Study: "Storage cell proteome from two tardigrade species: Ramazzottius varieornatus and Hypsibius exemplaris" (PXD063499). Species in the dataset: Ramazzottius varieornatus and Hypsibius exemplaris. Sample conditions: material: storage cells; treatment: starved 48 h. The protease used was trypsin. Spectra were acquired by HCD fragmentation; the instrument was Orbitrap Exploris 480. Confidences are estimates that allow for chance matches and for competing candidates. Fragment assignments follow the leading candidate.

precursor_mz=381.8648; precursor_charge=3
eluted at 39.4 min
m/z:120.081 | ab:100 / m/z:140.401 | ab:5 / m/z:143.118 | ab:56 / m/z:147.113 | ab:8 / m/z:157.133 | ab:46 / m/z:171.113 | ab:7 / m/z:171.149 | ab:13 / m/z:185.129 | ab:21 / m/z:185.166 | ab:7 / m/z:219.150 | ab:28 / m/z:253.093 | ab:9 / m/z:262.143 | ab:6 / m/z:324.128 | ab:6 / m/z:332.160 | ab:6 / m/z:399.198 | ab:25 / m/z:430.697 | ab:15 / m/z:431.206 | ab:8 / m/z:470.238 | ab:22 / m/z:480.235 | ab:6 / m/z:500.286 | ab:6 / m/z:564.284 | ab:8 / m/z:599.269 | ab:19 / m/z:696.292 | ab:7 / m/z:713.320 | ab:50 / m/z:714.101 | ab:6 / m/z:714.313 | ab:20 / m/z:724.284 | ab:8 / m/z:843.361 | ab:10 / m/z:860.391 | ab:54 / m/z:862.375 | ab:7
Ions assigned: 120.081 imm F | 143.118 internal-AV-CO | 147.113 y1 | 157.133 a2 | 171.113 internal-AV | 185.129 b2 | 253.093 internal-HD | 262.143 y2 | 324.128 internal-AHD | 399.198 y3 | 430.697 y7²⁺ | 470.238 y4 | 480.235 y8²⁺ | 599.269 y5 | 696.292 y6-NH3 | 713.320 y6 | 843.361 y7-NH3 | 860.391 y7
Likeliest peptide: LAVFNEAHDK (99%)
Mods: none
Calculated mass: 1142.5720 Da
Backbone bonds with an ion: 8 of 9
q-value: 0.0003
Source protein: EML-like second beta-propeller domain-containing protein (RvY_00341-1, A0A1D1UCG4)
Residues: 267-276
Taxon: Ramazzottius varieornatus
Precursor neutral mass: 1142.573 Da
Stretches of unproven order: L1-A2